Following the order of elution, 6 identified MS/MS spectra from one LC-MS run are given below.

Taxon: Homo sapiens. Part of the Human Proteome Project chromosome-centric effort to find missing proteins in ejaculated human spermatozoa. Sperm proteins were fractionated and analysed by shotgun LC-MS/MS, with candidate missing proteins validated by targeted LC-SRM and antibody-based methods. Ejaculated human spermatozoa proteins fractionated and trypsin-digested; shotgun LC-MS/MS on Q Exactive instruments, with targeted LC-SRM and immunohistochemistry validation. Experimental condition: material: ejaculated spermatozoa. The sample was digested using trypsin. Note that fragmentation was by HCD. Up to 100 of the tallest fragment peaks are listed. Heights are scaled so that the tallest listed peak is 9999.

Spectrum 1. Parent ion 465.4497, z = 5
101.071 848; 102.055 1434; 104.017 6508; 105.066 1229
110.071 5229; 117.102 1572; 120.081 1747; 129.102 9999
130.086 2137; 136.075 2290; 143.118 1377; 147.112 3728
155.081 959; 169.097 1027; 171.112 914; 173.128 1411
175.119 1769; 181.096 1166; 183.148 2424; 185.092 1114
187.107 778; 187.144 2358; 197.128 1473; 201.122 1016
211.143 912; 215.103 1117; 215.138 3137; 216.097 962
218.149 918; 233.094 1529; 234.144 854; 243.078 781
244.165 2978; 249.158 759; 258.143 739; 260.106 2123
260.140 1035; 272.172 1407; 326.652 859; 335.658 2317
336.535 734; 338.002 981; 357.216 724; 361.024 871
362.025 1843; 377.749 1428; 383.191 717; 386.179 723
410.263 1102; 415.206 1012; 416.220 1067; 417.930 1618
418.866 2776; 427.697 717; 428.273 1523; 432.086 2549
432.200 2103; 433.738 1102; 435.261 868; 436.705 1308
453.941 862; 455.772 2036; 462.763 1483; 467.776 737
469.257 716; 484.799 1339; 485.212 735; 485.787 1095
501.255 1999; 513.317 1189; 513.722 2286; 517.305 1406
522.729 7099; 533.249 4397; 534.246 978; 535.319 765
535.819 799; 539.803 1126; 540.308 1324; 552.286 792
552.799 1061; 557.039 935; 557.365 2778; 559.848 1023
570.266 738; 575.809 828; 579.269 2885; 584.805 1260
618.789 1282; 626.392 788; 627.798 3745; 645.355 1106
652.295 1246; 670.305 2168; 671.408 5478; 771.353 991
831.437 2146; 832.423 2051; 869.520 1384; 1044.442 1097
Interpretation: VDKRVELKTPLGDTTHTC[Carbamidomethyl]PR
Estimated confidence: confident, 99%
Error: +0.3 ppm; Matched intensity: 33%; Bond coverage: 12 of 19; Protein: Immunoglobulin heavy constant gamma 3 (IGHG3, P01860)
Ions assigned:
| m/z | ion |
|---|---|
| 102.055 | imm(E) |
| 110.071 | imm(H) |
| 175.119 | y1+ |
| 187.107 | a2+ |
| 215.103 | b2+ |
| 272.172 | y2+ |
| 326.652 | y5-H2O++ |
| 335.658 | y5++ |
| 357.216 | b9+++ |
| 383.191 | int. PLGD |
| 386.179 | y6++ |
| 418.866 | y11+++ |
| 427.697 | y7-H2O++ |
| 432.200 | y3+ |
| 436.705 | y7++ |
| 484.799 | b8++ |
| 485.212 | y8-H2O++ |
| 513.317 | int. KRVE |
| 513.722 | y9-H2O++ |
| 522.729 | y9++ |
| 533.249 | y4+ |
| 535.319 | b9++ |
| 535.819 | b9++ isotope |
| 570.266 | y10-H2O++ |
| 579.269 | y10++ |
| 618.789 | y11-H2O++ |
| 627.798 | y11++ |
| 652.295 | y5-H2O+ |
| 670.305 | y5+ |
| 771.353 | y6+ |
| 1044.442 | y9+ |

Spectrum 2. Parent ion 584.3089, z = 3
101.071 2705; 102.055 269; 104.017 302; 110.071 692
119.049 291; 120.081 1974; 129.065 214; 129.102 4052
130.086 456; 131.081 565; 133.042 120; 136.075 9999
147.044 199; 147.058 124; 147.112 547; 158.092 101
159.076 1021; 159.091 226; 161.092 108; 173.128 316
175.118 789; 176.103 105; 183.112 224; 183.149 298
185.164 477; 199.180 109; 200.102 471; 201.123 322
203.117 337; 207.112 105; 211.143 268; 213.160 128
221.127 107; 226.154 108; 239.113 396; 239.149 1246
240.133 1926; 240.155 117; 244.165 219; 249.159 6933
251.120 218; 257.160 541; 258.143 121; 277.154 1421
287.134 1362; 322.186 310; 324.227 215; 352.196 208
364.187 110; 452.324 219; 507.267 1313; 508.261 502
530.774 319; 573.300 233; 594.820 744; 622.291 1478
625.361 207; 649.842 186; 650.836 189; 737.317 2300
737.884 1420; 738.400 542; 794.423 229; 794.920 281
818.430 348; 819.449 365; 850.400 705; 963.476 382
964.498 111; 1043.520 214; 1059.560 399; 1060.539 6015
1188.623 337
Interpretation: YLSAQKPLLN[Deamidated]DGQFR
Estimated confidence: confident, 99%
Error: -0.1 ppm; Matched intensity: 74%; Bond coverage: 12 of 14; Protein: Carnitine O-palmitoyltransferase 2, mitochondrial (CPT2, P23786)
Ions assigned:
| m/z | ion |
|---|---|
| 101.071 | imm(Q) |
| 120.081 | imm(F) |
| 131.081 | int. SA-CO |
| 136.075 | imm(Y) |
| 158.092 | y1-NH3+ |
| 159.076 | int. SA |
| 173.128 | int. LS-CO |
| 175.118 | y1+ |
| 183.112 | int. LS-H2O |
| 183.149 | int. PL-CO |
| 200.102 | int. AQ |
| 201.123 | int. LS |
| 211.143 | int. PL |
| 226.154 | int. KP |
| 249.159 | a2+ |
| 257.160 | int. QK |
| 277.154 | b2+ |
| 287.134 | int. SAQ |
| 322.186 | y2+ |
| 324.227 | int. PLL |
| 364.187 | b3+ |
| 452.324 | int. KPLL |
| 507.267 | y4+ |
| 530.774 | y9++ |
| 594.820 | y10++ |
| 622.291 | y5+ |
| 649.842 | y11-H2O++ |
| 737.317 | y6+ |
| 737.884 | y13++ |
| 794.423 | y14++ |
| 794.920 | y14++ isotope |
| 850.400 | y7+ |
| 963.476 | y8+ |
| 1043.520 | y9-NH3+ |
| 1060.539 | y9+ |
| 1188.623 | y10+ |

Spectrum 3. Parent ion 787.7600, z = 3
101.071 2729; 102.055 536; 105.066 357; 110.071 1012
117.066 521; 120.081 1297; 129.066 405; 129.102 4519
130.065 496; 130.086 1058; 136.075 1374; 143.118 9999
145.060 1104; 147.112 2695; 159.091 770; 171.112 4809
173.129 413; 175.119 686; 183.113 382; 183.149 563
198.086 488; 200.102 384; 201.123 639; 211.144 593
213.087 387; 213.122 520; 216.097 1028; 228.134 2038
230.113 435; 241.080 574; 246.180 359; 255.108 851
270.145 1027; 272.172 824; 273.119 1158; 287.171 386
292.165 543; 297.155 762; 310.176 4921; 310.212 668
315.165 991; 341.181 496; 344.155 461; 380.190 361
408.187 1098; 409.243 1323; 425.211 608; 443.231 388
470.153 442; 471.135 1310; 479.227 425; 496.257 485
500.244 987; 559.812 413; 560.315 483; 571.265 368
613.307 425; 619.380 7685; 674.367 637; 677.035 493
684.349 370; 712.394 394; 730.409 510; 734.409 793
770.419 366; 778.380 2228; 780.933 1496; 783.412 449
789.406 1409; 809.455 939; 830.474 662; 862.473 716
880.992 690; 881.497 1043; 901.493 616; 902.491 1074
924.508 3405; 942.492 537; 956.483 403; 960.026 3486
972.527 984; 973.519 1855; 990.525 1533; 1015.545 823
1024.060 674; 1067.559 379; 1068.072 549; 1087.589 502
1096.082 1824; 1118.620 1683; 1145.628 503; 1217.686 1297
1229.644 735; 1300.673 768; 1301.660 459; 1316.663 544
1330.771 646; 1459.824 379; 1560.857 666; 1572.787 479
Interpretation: GLGSQASTVTEIVKQQDPLVYK
Estimated confidence: confident, 99%
Error: -0.2 ppm; Matched intensity: 71%; Bond coverage: 19 of 21; Protein: Long-chain-fatty-acid--CoA ligase ACSBG2 (ACSBG2, Q5FVE4)
Ions assigned:
| m/z | ion |
|---|---|
| 101.071 | imm(Q) |
| 102.055 | imm(E) |
| 117.066 | int. GS-CO |
| 129.102 | y1-H2O+ |
| 130.086 | y1-NH3+ |
| 136.075 | imm(Y) |
| 143.118 | a2+ |
| 145.060 | int. GS |
| 147.112 | y1+ |
| 171.112 | b2+ |
| 173.129 | int. TV-CO |
| 183.113 | int. TV-H2O |
| 183.149 | int. PL-CO |
| 198.086 | int. SQ-H2O |
| 200.102 | int. QA |
| 201.123 | int. TV |
| 211.144 | int. PL |
| 213.087 | int. DP |
| 216.097 | int. SQ |
| 228.134 | b3+ |
| 255.108 | int. GSQ-H2O |
| 273.119 | int. GSQ |
| 287.171 | a4+ |
| 292.165 | y2-H2O+ |
| 297.155 | b4-H2O+ |
| 310.176 | y2+ |
| 310.212 | int. PLV |
| 315.165 | b4+ |
| 344.155 | int. GSQA |
| 409.243 | y3+ |
| 425.211 | b5-H2O+ |
| 500.244 | int. KQQD |
| 559.812 | y9++ |
| 560.315 | y9++ isotope |
| 619.380 | y5+ |
| 730.409 | y12++ |
| 734.409 | y6+ |
| 780.933 | y13++ |
| 830.474 | y14++ |
| 862.473 | y7+ |
| 880.992 | y15++ |
| 881.497 | y15++ isotope |
| 924.508 | y16++ |
| 960.026 | y17++ |
| 990.525 | y8+ |
| 1015.545 | y18-NH3++ |
| 1024.060 | y18++ |
| 1096.082 | y20++ |
| 1118.620 | y9+ |
| 1217.686 | y10+ |
| 1330.771 | y11+ |
| 1459.824 | y12+ |
| 1560.857 | y13+ |

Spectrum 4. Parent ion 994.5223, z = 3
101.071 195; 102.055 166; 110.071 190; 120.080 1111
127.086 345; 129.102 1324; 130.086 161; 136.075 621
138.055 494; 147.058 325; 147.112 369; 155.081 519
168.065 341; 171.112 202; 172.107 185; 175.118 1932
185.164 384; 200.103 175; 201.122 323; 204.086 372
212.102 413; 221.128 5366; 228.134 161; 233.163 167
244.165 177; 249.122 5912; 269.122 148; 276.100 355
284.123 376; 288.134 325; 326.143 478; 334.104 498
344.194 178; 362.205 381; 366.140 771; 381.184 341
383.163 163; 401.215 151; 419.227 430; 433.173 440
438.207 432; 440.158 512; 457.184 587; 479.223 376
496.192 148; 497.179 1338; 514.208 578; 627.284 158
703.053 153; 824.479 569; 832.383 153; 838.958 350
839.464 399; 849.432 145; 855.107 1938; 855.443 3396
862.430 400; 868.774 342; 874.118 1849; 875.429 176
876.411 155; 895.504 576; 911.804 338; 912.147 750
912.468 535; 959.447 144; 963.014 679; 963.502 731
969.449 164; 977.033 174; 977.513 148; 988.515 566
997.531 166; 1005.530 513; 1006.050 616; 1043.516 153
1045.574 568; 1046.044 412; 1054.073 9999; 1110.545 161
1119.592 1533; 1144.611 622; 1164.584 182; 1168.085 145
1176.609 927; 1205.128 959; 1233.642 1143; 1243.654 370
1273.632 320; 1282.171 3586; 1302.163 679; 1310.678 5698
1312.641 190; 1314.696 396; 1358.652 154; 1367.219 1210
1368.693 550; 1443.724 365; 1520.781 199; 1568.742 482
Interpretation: TFIGPGGNMPGYLRPETAQGIFLNFKR
Estimated confidence: confident, 99%
Error: +2.3 ppm; Matched intensity: 66%; Bond coverage: 14 of 26; Protein: Glycine--tRNA ligase (GARS1, P41250)
Ions assigned:
| m/z | ion |
|---|---|
| 101.071 | imm(Q) |
| 102.055 | imm(E) |
| 120.080 | imm(F) |
| 127.086 | int. GP-CO |
| 136.075 | imm(Y) |
| 155.081 | int. GP |
| 171.112 | int. IG |
| 172.107 | int. AQ-CO |
| 175.118 | y1+ |
| 200.103 | int. AQ |
| 212.102 | int. GPG |
| 221.128 | a2+ |
| 228.134 | int. LN |
| 249.122 | b2+ |
| 269.122 | int. GPGG |
| 326.143 | int. PGGN |
| 344.194 | b3-H2O+ |
| 362.205 | b3+ |
| 401.215 | b4-H2O+ |
| 419.227 | b4+ |
| 457.184 | int. PGGNM |
| 824.479 | y6+ |
| 838.958 | y14++ |
| 839.464 | y14++ isotope |
| 874.118 | y24+++ |
| 895.504 | y15++ |
| 977.033 | y16++ |
| 988.515 | p-H2O+++ |
| 1005.530 | y17++ |
| 1045.574 | y18-NH3++ |
| 1054.073 | y18++ |
| 1119.592 | y19++ |
| 1168.085 | y20-NH3++ |
| 1176.609 | y20++ |
| 1205.128 | y21++ |
| 1233.642 | y22++ |
| 1273.632 | y23-NH3++ |
| 1282.171 | y23++ |
| 1302.163 | y24-NH3++ |
| 1310.678 | y24++ |
| 1367.219 | y25++ |
| 1443.724 | b14-H2O+ |

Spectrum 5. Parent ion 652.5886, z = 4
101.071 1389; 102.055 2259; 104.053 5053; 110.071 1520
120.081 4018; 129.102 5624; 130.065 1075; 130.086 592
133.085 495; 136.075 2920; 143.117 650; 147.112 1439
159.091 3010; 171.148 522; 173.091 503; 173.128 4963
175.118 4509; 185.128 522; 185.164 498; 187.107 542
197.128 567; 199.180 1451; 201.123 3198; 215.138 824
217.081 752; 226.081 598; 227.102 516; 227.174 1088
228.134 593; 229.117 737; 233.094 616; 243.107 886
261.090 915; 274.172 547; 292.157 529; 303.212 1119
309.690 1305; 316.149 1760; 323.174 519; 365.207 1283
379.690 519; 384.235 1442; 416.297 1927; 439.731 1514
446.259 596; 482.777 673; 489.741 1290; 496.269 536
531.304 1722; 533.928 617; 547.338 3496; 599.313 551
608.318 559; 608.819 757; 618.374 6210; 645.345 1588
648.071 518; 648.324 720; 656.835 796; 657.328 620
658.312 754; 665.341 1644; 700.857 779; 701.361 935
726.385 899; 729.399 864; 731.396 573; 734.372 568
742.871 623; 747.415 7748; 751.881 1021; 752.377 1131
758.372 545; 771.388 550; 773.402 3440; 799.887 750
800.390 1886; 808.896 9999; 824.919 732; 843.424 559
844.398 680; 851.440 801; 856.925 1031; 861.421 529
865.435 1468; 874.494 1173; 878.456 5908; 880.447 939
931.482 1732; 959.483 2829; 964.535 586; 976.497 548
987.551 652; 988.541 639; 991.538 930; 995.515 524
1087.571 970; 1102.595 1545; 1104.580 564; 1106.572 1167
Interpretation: RNLFNQWKQNATDIMEAMLKR
Estimated confidence: confident, 99%
Error: +1.7 ppm; Matched intensity: 69%; Bond coverage: 18 of 20; Protein: A-kinase anchor protein 4 (AKAP4, Q5JQC9)
Ions assigned:
| m/z | ion |
|---|---|
| 101.071 | imm(Q) |
| 102.055 | imm(E) |
| 104.053 | imm(M) |
| 120.081 | imm(F) |
| 159.091 | imm(W) |
| 173.091 | int. AT |
| 175.118 | y1+ |
| 201.123 | int. DI-CO |
| 217.081 | int. TD |
| 228.134 | int. NL |
| 229.117 | int. DI |
| 233.094 | int. ME-CO |
| 243.107 | int. NQ |
| 261.090 | int. ME |
| 274.172 | y4++ |
| 303.212 | y2+ |
| 309.690 | y5++ |
| 323.174 | b5++ |
| 365.207 | y6-H2O++ |
| 384.235 | b3+ |
| 416.297 | y3+ |
| 439.731 | y7++ |
| 496.269 | y8++ |
| 531.304 | b4+ |
| 547.338 | y4+ |
| 599.313 | b9-H2O++ |
| 608.318 | b9++ |
| 608.819 | b9++ isotope |
| 618.374 | y5+ |
| 645.345 | b5+ |
| 648.324 | p-NH3++++ |
| 656.835 | b10-NH3++ |
| 665.341 | b10++ |
| 700.857 | b11++ |
| 701.361 | b11++ isotope |
| 729.399 | y6-H2O+ |
| 742.871 | b12-NH3++ |
| 747.415 | y6+ |
| 751.881 | y13-H2O++ |
| 752.377 | y13-H2O++ isotope |
| 773.402 | b6+ |
| 799.887 | b13-H2O++ |
| 800.390 | b13-NH3++ |
| 808.896 | b13++ |
| 824.919 | y14++ |
| 856.925 | b14-NH3++ |
| 861.421 | y7-NH3+ |
| 865.435 | b14++ |
| 878.456 | y7+ |
| 931.482 | a7+ |
| 959.483 | b7+ |
| 991.538 | y8+ |
| 1087.571 | b8+ |
| 1106.572 | y9+ |

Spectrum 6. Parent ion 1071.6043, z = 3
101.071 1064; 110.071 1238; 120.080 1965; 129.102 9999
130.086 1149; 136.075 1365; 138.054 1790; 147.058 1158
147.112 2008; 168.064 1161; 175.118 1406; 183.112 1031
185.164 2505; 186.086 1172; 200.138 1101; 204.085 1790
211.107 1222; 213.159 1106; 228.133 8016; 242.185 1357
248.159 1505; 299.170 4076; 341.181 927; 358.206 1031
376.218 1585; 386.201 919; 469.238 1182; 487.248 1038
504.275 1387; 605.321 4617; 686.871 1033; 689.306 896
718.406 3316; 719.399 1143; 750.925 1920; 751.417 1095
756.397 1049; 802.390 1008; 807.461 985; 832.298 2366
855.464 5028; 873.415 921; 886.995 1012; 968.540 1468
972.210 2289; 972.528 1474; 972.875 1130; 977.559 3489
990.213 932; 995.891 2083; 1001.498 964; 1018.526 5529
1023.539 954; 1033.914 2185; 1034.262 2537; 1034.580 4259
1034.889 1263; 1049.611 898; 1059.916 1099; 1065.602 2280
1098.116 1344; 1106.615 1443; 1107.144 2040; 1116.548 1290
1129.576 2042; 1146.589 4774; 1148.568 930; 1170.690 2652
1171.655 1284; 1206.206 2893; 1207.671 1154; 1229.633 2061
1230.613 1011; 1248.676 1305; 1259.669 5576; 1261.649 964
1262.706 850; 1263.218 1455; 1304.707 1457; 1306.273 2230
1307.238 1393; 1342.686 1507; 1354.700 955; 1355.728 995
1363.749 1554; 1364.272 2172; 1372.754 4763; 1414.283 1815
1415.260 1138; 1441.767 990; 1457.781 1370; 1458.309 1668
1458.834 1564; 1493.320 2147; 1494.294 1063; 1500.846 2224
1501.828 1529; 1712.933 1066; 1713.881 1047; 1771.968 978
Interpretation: INASTDSLAKDLIVSALKLIQYHLTQQTK
Estimated confidence: confident, 99%
Error: +2.9 ppm; Matched intensity: 61%; Bond coverage: 23 of 28; Protein: A-kinase anchor protein 4 (AKAP4, Q5JQC9)
Ions assigned:
| m/z | ion |
|---|---|
| 101.071 | imm(Q) |
| 110.071 | imm(H) |
| 129.102 | y1-H2O+ |
| 130.086 | y1-NH3+ |
| 136.075 | imm(Y) |
| 147.112 | y1+ |
| 185.164 | int. IV-CO |
| 186.086 | int. NA |
| 200.138 | a2+ |
| 211.107 | b2-NH3+ |
| 213.159 | int. IV |
| 228.133 | b2+ |
| 242.185 | int. LK |
| 248.159 | y2+ |
| 299.170 | b3+ |
| 358.206 | y3-H2O+ |
| 376.218 | y3+ |
| 386.201 | b4+ |
| 469.238 | b5-H2O+ |
| 487.248 | b5+ |
| 504.275 | y4+ |
| 605.321 | y5+ |
| 686.871 | y11++ |
| 689.306 | b7+ |
| 718.406 | y6+ |
| 750.925 | y12++ |
| 756.397 | b15-NH3++ |
| 802.390 | b8+ |
| 807.461 | y13++ |
| 855.464 | y7+ |
| 972.210 | y26+++ |
| 977.559 | b19++ |
| 995.891 | y27+++ |
| 1001.498 | y8-NH3+ |
| 1018.526 | y8+ |
| 1065.602 | p-H2O+++ |
| 1116.548 | b11+ |
| 1146.589 | y9+ |
| 1170.690 | y20++ |
| 1206.206 | y21++ |
| 1229.633 | b12+ |
| 1259.669 | y10+ |
| 1355.728 | y11-NH3+ |
| 1372.754 | y11+ |
| 1414.283 | y25++ |
| 1441.767 | b14+ |
| 1493.320 | y27++ |
| 1500.846 | y12+ |
| 1712.933 | b17+ |